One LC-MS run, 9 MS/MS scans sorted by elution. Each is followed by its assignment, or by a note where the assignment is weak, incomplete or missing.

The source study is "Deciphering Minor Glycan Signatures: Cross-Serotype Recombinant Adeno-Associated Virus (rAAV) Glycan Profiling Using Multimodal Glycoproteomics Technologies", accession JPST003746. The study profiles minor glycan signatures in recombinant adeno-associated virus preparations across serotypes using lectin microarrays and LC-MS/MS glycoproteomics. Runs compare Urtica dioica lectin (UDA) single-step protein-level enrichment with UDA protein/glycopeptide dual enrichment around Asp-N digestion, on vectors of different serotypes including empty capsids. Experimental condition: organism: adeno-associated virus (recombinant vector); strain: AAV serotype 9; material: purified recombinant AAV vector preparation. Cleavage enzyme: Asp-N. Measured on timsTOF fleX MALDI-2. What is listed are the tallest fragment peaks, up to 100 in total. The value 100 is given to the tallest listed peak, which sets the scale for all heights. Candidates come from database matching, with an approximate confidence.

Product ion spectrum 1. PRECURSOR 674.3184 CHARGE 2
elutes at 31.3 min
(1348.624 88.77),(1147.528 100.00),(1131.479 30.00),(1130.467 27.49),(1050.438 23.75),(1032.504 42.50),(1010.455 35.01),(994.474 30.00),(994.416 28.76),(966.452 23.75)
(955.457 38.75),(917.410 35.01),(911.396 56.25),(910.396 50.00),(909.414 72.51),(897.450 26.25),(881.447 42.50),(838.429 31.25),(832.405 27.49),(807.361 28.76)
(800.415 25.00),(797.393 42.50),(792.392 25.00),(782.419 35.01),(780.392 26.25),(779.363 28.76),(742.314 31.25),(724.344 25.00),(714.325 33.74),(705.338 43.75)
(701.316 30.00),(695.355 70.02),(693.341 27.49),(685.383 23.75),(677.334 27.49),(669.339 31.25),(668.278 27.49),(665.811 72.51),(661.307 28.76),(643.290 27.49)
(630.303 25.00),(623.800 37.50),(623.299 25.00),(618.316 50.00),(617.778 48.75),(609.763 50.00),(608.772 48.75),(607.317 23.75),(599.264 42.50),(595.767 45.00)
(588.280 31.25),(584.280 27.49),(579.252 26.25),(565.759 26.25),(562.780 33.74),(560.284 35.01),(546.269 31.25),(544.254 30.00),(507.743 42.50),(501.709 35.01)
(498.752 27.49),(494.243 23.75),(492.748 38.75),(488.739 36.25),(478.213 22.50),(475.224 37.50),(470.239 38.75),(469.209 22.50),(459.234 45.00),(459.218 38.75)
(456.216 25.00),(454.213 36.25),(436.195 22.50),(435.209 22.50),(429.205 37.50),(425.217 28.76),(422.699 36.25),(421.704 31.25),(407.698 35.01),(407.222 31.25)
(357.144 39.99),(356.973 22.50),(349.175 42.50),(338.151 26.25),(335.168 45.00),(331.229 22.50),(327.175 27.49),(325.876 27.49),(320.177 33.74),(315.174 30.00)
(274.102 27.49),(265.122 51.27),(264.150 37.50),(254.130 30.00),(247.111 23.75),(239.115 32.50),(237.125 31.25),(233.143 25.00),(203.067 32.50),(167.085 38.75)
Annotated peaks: none
Candidate: unassigned
Neutral mass: 1346.622 Da

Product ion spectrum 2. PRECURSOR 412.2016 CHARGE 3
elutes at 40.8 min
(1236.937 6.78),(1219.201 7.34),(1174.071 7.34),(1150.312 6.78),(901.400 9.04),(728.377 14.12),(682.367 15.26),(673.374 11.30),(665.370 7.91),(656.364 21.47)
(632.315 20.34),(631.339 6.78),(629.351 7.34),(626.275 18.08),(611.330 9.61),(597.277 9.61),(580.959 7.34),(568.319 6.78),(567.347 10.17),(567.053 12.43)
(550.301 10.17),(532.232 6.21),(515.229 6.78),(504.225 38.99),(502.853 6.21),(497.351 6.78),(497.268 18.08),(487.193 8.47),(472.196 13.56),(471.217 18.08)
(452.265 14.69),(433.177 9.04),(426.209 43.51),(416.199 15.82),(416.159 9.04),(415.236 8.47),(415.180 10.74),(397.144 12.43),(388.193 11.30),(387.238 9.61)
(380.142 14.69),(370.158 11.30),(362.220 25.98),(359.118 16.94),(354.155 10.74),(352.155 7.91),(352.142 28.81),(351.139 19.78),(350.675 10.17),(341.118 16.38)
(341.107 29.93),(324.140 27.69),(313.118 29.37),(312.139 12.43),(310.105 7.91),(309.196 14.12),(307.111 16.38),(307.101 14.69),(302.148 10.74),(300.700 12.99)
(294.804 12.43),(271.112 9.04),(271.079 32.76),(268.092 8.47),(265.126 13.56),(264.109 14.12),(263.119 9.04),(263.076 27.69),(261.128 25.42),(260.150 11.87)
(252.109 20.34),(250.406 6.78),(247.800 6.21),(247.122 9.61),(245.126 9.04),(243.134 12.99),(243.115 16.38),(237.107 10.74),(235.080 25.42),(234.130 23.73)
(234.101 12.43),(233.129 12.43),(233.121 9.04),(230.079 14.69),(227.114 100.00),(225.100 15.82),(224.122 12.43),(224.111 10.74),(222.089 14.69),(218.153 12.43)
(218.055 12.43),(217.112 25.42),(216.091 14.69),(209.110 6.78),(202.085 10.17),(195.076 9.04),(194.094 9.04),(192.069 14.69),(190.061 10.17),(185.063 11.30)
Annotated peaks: 227.114 y2 +HA; 504.225 y4 +YN; 632.315 y5 +K; 230.079 b2 +DN; 487.193 y4-NH3; 728.377 y6-NH3; 310.105 b3-NH3; 202.085 a2
Candidate: DNPYLKYNHA (0.90)
Theoretical neutral mass: 1233.5778 Da; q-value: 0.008; Neutral mass: 1233.583 Da

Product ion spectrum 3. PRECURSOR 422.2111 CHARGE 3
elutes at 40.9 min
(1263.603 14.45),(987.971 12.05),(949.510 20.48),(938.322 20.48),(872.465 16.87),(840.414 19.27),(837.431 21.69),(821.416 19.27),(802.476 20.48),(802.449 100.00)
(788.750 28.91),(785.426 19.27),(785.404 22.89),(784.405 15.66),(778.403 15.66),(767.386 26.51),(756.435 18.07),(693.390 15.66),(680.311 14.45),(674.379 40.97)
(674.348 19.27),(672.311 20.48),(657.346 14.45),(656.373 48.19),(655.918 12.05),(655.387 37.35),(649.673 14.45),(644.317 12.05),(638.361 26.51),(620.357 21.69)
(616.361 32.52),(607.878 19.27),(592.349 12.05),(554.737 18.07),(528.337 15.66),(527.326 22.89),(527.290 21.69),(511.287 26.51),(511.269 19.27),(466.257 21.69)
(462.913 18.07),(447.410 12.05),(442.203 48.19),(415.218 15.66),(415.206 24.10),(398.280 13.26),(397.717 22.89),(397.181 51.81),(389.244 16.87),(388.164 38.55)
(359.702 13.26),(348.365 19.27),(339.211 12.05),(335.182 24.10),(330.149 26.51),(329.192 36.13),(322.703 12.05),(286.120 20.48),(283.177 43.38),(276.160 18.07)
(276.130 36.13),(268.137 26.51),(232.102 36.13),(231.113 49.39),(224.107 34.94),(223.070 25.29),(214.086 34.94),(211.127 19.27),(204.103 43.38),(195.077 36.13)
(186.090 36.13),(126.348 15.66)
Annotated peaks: 276.160 y2 +KE; 389.244 y3 +L; 674.379 y5 +ER; 802.449 y6 +Q; 949.510 y7 +F; 527.326 y4-H2O; 656.373 y5-H2O; 657.346 y5-NH3; 785.404 y6-NH3; 466.257 y7-H2O(2+)
Candidate: DAEFQERLKE (0.90)
Theoretical neutral mass: 1263.6095 Da; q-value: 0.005; Neutral mass: 1263.611 Da

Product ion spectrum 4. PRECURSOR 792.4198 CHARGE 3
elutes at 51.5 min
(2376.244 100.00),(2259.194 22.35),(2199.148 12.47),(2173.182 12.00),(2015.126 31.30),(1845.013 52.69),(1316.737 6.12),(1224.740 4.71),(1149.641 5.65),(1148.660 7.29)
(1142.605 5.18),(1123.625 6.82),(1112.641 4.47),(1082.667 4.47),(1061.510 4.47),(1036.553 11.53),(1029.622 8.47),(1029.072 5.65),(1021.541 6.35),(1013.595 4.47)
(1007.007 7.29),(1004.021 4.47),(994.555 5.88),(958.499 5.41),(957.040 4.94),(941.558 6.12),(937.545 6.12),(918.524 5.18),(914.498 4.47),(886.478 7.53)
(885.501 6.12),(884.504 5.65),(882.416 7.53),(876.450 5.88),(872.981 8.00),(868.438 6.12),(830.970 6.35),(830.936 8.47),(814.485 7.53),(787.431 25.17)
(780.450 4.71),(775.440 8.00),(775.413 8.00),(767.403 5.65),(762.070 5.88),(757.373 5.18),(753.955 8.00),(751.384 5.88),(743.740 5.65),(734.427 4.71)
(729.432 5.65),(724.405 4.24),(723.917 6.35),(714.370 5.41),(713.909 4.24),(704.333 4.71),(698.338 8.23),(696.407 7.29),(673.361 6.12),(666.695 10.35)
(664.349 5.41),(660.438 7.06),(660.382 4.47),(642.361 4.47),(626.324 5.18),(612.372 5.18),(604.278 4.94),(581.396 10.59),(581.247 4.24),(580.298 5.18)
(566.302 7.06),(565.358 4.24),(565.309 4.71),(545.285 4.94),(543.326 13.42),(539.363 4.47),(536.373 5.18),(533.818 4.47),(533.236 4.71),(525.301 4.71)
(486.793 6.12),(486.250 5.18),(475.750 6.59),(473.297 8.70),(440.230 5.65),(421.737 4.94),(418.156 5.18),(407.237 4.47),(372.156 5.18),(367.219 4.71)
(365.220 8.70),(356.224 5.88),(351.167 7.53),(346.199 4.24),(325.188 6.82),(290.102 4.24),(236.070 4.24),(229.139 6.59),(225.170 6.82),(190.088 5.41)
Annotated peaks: 1148.660 y10; 1316.737 y12 +PA; 1845.013 y18; 2015.126 y20 +GI; 2173.182 y22 +SA; 290.102 b3 +DSS; 418.156 b5 +AG; 2199.148 b22; 713.909 y13-H2O(2+); 885.501 y17-H2O(2+); 914.498 y18-NH3(2+); 698.338 b8-H2O
Candidate: DSSAGIGKSGAQPAKKRLNFGQTG (0.55); alternatively none of these (0.45)
Neutral mass: 2374.238 Da

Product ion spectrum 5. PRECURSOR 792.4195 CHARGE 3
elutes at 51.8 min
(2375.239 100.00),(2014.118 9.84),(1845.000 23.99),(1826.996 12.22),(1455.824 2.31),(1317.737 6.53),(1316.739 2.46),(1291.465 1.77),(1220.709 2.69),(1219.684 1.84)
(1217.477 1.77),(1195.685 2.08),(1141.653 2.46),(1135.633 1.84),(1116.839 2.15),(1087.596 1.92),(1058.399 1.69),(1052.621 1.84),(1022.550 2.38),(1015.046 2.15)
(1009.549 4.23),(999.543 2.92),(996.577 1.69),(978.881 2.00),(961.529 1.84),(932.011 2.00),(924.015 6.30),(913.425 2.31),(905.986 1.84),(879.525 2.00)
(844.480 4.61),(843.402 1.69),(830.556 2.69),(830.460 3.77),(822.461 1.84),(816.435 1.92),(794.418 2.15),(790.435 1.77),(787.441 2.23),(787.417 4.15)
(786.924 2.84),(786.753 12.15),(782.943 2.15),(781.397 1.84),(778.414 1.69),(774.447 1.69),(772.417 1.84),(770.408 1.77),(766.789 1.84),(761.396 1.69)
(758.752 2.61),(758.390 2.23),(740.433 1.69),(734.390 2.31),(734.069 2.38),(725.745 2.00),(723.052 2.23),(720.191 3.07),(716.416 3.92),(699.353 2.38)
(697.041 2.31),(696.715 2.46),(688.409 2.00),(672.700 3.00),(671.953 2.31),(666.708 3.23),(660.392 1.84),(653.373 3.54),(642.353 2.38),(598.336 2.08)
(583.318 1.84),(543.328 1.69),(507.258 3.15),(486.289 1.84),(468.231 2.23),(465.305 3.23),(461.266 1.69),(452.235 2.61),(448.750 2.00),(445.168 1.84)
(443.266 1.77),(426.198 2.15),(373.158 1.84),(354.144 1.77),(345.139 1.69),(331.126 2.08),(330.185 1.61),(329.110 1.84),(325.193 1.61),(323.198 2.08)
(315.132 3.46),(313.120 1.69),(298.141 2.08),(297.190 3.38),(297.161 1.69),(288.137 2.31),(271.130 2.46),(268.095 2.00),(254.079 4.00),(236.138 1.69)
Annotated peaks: 1219.684 y11; 1316.739 y12 +P; 786.924 y15(2+) +GAQ; 830.460 y16(2+) +S; 1845.000 y18 +GK; 2014.118 b20; 345.139 y4-NH3; 778.414 y15-NH3(2+); 1826.996 y18-H2O; 999.543 y20-NH3(2+); 913.425 b11-H2O; 786.753 precursor-NH3(3+); 2375.239 precursor; 297.190 int(PAK)
Candidate: DSSAGIGKSGAQPAKKRLNFGQTG (0.80); alternatively none of these (0.20)
Neutral mass: 2374.237 Da

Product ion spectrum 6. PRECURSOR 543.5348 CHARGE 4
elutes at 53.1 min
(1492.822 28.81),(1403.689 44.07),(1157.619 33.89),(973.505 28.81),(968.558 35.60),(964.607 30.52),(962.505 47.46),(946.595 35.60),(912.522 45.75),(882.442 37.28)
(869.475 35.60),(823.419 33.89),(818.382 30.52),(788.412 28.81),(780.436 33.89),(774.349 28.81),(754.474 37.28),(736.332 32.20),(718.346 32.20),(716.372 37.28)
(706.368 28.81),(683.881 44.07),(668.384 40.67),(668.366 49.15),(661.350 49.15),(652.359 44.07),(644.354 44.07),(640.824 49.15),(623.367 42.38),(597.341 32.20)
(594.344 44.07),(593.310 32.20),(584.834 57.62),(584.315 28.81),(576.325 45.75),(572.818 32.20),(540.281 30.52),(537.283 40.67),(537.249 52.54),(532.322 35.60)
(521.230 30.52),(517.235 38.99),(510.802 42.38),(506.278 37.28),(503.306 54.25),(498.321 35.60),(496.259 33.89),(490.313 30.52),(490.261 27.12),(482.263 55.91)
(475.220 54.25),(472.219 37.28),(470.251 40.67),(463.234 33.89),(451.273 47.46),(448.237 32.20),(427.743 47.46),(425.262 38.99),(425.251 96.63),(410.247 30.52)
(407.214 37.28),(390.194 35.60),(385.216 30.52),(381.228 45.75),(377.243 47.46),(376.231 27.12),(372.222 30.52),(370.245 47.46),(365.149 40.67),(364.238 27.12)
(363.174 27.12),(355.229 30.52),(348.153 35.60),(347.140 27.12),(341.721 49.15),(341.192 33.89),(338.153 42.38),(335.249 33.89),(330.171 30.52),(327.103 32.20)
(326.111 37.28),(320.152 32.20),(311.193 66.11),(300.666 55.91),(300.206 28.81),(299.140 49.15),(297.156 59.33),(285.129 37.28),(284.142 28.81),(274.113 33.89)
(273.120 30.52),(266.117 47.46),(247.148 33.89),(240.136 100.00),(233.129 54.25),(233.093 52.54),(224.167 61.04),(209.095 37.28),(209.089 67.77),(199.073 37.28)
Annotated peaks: 823.419 y14(2+); 372.222 b3 +DKK; 597.341 b6 +GPA; 668.366 b7 +A; 576.325 b11(2+); 330.171 y3-NH3; 510.802 b10-NH3(2+)
Candidate: DKKGPAAIQKNYSPYYNTI (0.90)
Theoretical neutral mass: 2170.1059 Da; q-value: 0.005; Neutral mass: 2170.110 Da

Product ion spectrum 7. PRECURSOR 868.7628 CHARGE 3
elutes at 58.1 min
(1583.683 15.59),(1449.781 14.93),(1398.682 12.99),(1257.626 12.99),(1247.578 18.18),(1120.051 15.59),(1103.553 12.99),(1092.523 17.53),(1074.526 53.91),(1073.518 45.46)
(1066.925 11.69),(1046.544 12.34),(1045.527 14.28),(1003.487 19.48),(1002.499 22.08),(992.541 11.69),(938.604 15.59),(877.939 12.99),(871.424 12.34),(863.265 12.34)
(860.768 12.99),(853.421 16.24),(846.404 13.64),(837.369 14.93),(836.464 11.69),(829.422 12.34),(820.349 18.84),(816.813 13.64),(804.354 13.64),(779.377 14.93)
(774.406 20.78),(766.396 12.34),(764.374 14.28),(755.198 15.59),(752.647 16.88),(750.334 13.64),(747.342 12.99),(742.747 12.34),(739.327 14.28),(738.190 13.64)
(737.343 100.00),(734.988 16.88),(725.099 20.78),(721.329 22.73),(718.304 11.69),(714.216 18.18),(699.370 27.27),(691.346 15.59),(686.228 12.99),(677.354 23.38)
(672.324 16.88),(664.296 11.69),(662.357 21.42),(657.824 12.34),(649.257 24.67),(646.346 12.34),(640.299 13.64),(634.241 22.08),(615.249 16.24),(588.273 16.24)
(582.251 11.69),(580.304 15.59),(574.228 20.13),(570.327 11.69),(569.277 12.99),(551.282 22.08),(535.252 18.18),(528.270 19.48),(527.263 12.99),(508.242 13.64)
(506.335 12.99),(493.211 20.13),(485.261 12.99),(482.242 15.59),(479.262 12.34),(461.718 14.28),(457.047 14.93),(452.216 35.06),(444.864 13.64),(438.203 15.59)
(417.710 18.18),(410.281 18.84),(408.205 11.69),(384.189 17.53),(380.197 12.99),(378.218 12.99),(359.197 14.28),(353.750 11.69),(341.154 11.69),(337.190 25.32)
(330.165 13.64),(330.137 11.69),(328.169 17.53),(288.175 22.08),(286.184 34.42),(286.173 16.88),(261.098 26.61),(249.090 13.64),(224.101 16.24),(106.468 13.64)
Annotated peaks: 286.173 y3 +PVA; 528.270 y7; 438.203 b4; 551.282 b5 +I; 737.343 b7 +GE; 1002.499 b10 +PPA; 1073.518 b11 +A; 1257.626 b13 +PS; 1045.527 a11; 1074.526 b11+i
Candidate: DPQPIGEPPAAPSGVGSLTM[Oxidation]ASGGGAPVA (0.90)
Theoretical neutral mass: 2603.2537 Da; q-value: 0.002; Neutral mass: 2603.267 Da

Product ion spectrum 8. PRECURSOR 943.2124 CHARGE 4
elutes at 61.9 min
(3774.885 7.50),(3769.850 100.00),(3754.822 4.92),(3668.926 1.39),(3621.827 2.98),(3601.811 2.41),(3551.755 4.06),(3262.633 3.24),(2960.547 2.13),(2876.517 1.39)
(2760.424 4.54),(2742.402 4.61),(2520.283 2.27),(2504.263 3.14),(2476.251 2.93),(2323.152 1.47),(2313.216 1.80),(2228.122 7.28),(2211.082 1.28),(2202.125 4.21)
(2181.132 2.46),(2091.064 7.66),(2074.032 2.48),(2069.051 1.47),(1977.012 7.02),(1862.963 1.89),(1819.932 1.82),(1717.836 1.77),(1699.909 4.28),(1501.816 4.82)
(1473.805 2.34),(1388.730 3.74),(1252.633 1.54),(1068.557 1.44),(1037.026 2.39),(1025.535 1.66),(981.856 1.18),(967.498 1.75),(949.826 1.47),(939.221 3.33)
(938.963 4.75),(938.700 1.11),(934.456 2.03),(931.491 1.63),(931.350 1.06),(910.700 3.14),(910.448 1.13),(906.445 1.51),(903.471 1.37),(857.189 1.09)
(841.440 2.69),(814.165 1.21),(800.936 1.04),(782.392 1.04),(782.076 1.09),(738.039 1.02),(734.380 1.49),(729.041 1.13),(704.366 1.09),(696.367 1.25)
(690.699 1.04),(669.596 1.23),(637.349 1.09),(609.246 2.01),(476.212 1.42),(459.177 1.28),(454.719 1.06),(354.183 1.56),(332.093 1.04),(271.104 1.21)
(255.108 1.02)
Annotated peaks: 609.246 y7; 1388.730 b12; 1501.816 b13 +L; 1699.909 b15 +PT; 1862.963 b16 +Y; 1977.012 b17 +N; 2091.064 b18 +N; 2228.122 b19 +H; 2504.263 b21 +LY; 1252.633 b21(2+); 2760.424 b23 +KQ; 2960.547 b25 +IS; 1025.535 b26(3+) +N; 3262.633 b28 +ST; 255.108 b2-NH3; 354.183 b3-NH3; 841.440 b15-H2O(2+); 2074.032 b18-NH3; 1037.026 b18-H2O(2+); 2211.082 b19-NH3; 2742.402 b23-H2O; 938.963 precursor-NH3(4+); 3769.850 precursor; 476.212 int(PTYN); 939.221 precursor-NH3(4+)+i
Candidate: DRVITTSTRTWALPTYNNHLYKQISNSTSGGSSN (0.90)
Theoretical neutral mass: 3768.8456 Da; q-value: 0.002; Neutral mass: 3768.820 Da

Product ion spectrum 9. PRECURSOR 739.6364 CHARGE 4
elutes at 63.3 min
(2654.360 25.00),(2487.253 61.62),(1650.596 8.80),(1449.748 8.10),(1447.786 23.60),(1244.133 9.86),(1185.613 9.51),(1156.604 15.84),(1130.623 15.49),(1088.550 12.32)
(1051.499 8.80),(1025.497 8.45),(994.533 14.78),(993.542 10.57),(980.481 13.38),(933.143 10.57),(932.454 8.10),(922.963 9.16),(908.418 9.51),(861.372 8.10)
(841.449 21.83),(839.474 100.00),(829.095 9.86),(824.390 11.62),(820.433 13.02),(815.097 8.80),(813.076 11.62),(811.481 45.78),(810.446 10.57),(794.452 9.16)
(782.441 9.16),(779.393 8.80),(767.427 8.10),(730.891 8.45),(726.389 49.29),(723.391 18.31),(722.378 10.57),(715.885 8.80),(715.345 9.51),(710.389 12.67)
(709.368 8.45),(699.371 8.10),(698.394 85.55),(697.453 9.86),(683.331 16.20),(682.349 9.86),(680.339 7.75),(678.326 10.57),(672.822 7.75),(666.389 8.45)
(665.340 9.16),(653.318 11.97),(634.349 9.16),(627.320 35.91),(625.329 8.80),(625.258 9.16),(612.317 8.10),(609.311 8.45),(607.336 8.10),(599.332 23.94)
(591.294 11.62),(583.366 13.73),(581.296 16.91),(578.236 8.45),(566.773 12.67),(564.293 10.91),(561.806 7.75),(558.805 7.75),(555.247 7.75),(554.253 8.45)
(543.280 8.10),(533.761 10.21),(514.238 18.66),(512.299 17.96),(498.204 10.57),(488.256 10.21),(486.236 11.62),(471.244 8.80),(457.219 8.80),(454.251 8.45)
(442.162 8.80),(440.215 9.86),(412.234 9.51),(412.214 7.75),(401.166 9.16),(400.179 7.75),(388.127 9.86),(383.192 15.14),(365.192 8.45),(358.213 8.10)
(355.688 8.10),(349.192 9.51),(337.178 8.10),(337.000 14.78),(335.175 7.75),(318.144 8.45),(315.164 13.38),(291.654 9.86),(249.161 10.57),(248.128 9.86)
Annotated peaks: 457.219 b4; 514.238 b5 +G; 627.320 b6 +L; 726.389 b7 +V; 839.474 b8 +L; 993.542 b10 +PG; 1156.604 b11 +Y; 1447.786 b13 +KY; 829.095 b24(3+); 612.317 y13-H2O(2+); 609.311 b6-H2O; 709.368 b7-NH3; 634.349 b12-NH3(2+); 715.885 b13-NH3(2+); 698.394 a7; 811.481 a8; 315.164 int(KGE); 318.144 int(PGY); 383.192 int(GEPV); 400.179 int(NGLD); 440.215 int(EPVN); 554.253 int(PGNGLD)
Candidate: DNARGLVLPGYKYLGPGNGLDKGEPVNAA (0.90)
Theoretical neutral mass: 2954.5250 Da; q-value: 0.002; Neutral mass: 2954.516 Da